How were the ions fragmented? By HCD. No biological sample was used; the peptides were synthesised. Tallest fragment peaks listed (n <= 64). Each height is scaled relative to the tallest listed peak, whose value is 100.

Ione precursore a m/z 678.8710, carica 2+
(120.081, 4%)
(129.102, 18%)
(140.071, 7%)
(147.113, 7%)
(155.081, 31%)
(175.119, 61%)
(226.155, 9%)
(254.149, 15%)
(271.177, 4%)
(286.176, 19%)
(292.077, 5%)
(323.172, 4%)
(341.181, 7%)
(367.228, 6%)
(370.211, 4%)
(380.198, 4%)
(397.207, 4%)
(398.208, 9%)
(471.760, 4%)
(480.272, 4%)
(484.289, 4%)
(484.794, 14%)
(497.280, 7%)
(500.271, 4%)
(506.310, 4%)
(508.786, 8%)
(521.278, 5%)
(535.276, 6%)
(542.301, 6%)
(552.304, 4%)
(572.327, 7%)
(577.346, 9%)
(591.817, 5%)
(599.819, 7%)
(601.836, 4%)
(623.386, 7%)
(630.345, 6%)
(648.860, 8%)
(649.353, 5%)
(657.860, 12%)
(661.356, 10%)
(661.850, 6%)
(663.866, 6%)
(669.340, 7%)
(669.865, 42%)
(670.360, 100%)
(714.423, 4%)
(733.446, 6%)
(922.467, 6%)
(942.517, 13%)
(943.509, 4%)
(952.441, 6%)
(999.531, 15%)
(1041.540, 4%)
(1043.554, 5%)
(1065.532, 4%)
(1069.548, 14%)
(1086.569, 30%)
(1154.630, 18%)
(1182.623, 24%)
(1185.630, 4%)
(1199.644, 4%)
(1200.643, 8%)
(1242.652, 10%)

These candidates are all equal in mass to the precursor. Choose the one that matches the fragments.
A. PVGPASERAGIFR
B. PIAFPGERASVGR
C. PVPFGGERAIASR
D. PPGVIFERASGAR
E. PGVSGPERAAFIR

E, peptide PGVSGPERAAFIR. A count of matched b and y ions gives 7 for A, 4 for B, 4 for C, 4 for D and 19 for E.

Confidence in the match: near certain
Annotated peaks:
F immonium 120.081
b2 155.081
y1 175.119
a3 226.155
b3 254.149
y2-NH3 271.177
b4-H2O 323.172
b4 341.181
y6(2+) 367.228
a5 370.211
b5-H2O 380.198
b5 398.208
y8-NH3(2+) 471.760
y8(2+) 480.272
y9-NH3(2+) 500.271
y4 506.310
y9(2+) 508.786
b11(2+) 535.276
y10(2+) 552.304
y5 577.346
b12(2+) 591.817
y11(2+) 601.836
y12(2+) 630.345
precursor-H2O(2+) 669.865
precursor-NH3(2+) 670.360
y6 733.446
b10 922.467
y8-NH3 942.517
y9-NH3 999.531
b11 1069.548
y10-NH3 1086.569
a12 1154.630
b12 1182.623
y11-NH3 1185.630
y12-NH3 1242.652